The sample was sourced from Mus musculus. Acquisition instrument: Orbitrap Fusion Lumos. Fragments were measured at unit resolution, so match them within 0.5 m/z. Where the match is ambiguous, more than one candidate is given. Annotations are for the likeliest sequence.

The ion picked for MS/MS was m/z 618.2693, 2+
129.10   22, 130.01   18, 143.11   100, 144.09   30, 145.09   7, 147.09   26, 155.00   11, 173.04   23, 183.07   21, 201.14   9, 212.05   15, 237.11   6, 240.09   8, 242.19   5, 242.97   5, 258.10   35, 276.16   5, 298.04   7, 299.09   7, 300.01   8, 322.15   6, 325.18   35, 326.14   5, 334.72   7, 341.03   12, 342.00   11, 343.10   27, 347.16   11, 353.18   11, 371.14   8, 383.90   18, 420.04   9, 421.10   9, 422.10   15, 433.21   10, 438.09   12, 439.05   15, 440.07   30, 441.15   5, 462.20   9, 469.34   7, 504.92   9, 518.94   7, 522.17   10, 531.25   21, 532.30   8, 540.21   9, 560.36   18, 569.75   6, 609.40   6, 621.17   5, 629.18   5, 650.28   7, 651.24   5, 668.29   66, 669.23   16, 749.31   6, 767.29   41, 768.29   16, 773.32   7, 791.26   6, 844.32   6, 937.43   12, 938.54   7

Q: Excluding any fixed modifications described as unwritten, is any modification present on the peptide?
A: Yes, as follows: phosphorylation on S7.

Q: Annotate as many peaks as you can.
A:
y(1)-H2O 129.10
y(1) 147.09
a(2) 173.04
b(2)-H2O 183.07
b(2) 201.14
b(3)-H2O 240.09
b(3) 258.10
y(2) 276.16
y(6)-H3PO4 2+ 334.72
a(4) 343.10
y(3) 347.16
b(4)-H2O 353.18
b(4) 371.14
y(6) 2+ 383.90
y(7) 2+ 433.21
y(4) 462.20
y(9)-H3PO4 2+ 469.34
y(10)-H3PO4 2+ 504.92
y(5)-H3PO4 531.25
y(5)-H3PO4 iso1 532.30
p-H2O 2+ 609.40
y(5) 629.18
y(6)-H3PO4 668.29
y(6)-H3PO4 iso1 669.23
y(6)-NH3 749.31
y(7)-H3PO4 767.29
y(7)-H3PO4 iso1 768.29
b(8)-H3PO4 791.26
y(9)-H3PO4 937.43
y(9)-H3PO4 iso1 938.54

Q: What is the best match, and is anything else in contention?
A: EAGIVHS[Phospho]DAEK, confident, 99%

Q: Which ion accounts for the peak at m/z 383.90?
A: mz=383.90; ion=y(6) 2+; description=the last 6 residues (HSDAEK), charge 2+